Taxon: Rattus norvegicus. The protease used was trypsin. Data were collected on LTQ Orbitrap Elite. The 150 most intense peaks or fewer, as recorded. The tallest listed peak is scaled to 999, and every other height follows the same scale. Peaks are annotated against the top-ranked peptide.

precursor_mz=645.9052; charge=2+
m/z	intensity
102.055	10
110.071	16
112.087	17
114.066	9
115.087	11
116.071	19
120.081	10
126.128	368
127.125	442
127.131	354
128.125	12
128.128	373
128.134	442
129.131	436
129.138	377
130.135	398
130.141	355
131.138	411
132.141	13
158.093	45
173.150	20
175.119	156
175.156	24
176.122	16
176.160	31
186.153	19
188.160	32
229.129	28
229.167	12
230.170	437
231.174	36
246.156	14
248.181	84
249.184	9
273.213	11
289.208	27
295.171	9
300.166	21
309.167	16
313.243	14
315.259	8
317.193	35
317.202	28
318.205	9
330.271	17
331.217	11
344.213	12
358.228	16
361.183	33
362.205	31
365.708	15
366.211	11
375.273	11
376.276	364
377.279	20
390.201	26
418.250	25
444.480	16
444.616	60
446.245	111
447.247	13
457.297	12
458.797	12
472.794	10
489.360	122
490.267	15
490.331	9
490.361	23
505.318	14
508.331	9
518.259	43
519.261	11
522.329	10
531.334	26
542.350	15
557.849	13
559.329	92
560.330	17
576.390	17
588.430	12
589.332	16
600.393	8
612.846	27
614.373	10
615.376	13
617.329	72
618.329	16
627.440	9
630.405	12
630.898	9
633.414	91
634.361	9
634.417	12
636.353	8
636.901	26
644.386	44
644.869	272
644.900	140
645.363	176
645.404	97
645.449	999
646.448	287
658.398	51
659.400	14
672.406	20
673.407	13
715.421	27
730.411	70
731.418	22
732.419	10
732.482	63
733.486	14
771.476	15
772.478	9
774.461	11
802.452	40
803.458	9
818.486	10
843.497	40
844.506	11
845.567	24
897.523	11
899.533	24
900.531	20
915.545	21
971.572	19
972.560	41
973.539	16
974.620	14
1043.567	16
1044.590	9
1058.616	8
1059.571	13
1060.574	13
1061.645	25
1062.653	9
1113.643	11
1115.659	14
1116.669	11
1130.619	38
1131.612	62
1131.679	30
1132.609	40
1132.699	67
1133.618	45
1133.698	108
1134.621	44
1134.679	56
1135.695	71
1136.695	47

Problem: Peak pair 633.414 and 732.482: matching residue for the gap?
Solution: Observed 99.068, residue mass 99.068, matched to valine (V).

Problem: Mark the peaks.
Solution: 376.276 = y1, 489.360 = y2, 576.390 = y3, 633.414 = y4, 732.482 = y5, 845.567 = y6, 317.202 = b1, 446.245 = b2, 559.329 = b3, 658.398 = b4, 715.421 = b5, 802.452 = b6, 358.228 = y5-NH3²⁺, 897.523 = b7-H2O, 289.208 = a1, 418.250 = a2, 531.334 = a3, 630.405 = a4, 774.461 = a6, 636.901 = precursor-H2O²⁺, 102.055 = E immonium, 230.170 = intact tag, 126.128 = reporter ion, 127.125 = reporter ion, 127.131 = reporter ion, 128.125 = reporter ion, 128.128 = reporter ion, 128.134 = reporter ion, 129.131 = reporter ion, 129.138 = reporter ion, 130.135 = reporter ion, 130.141 = reporter ion, 131.138 = reporter ion, 132.141 = reporter ion+i, 231.174 = intact tag+i, 318.205 = b1+i, 377.279 = y1+i, 447.247 = b2+i, 490.361 = y2+i, 560.330 = b3+i, 634.417 = y4+i, 659.400 = b4+i, 733.486 = y5+i, 803.458 = b6+i

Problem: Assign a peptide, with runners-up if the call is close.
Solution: [+229.1629]-SEIVGSIK[+229.1629]
Posterior probability: 0.99

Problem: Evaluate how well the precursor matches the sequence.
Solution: Since the calculated m/z is 645.9053, the error works out to -0.2 ppm.

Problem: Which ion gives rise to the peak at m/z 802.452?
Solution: The annotation at m/z 802.452 is b6, which stands for the first 6 residues (SEIVGS), charge 1+.